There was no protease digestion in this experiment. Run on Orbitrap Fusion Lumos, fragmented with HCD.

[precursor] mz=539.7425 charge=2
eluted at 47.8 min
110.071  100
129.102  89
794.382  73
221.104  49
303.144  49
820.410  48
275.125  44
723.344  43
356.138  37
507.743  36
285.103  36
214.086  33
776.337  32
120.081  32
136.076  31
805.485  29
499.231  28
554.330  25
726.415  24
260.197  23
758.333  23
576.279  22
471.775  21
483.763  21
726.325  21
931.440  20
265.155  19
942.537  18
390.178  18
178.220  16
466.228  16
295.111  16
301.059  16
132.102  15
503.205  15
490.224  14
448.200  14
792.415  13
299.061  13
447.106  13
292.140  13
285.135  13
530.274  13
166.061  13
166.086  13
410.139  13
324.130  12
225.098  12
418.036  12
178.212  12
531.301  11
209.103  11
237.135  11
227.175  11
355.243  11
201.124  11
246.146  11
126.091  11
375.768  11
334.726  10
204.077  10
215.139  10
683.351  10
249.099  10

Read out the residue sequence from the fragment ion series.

The precursor sits at m/z 539.7425 with charge 2+, so the neutral mass is 1077.470 Da.

y ions, from the C-terminus, starting at water plus a proton (19.018):
y1 166.086: +147.068 = F
y2 303.144: +137.058 = H
y3 390.178: +87.034 = S
y5 576.279: +186.101 = perhaps S + V (order unknown)
y6 723.344: +147.065 = F
y7 794.382: +71.038 = A
y8 931.440: +137.058 = H
End of the y ladder to MH+: 147.04 = M(+15.99)

b ladder, read from the N-terminal end, beginning with a proton (1.007):
b2 285.103: +284.096 = perhaps H + M(+15.99) (order unknown)
b3 356.138: +71.035 = A
b4 503.205: +147.067 = F
b ion 776.337: +273.132 = an unassigned stretch
From the final b ion to the whole peptide (MH+ minus water): 284.13 = perhaps F + H (order unknown)

The steps fix M[+15.9949]HAF[186.101 Da]SHF, where a mass stands for residues that they leave open.

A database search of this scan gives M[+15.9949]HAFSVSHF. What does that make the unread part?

186.101 = SV (calculated 186.100)
Its calculated mass is 1077.470 Da, and the precursor gives 1077.470.

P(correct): 0.99
Peaks accounted for: 166.086 -> y1 +F, 303.144 -> y2 +H, 390.178 -> y3 +S, 576.279 -> y5 +SV, 723.344 -> y6 +F, 794.382 -> y7 +A, 931.440 -> y8 +H, 466.228 -> y8^2+, 285.103 -> b2 +M[+15.9949]H, 356.138 -> b3 +A, 503.205 -> b4 +F, 776.337 -> b7 +SVS, 285.135 -> y2-H2O, 221.104 -> b2-CH4SO, 292.140 -> b3-CH4SO, 758.333 -> b7-H2O, 448.200 -> b8-H2O^2+, 507.743 -> p-CH4SO^2+, 110.071 -> imm H, 120.081 -> imm F